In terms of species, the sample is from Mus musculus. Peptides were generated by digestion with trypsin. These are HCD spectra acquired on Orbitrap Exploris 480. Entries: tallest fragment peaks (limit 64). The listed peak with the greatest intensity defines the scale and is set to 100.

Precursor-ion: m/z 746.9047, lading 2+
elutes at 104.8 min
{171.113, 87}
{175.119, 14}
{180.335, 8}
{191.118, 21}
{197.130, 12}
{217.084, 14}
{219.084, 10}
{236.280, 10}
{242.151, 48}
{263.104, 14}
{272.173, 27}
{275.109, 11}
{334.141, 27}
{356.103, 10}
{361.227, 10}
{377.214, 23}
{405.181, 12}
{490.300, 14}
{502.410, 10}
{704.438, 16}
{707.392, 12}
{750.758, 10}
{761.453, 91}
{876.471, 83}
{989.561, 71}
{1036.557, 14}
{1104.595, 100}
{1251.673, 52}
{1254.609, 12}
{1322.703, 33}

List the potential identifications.
VAAFDLDGTLITTR - confident, 99%

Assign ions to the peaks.
171.113,b2
175.119,y1
242.151,b3
263.104,internal FD
334.141,internal AFD
377.214,y3
405.181,internal AAFD
490.300,y4
704.438,y6
761.453,y7
876.471,y8
989.561,y9
1104.595,y10
1251.673,y11
1322.703,y12

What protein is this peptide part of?
Bifunctional polynucleotide phosphatase/kinase (Pnkp, Q9JLV6), residues 166 to 179.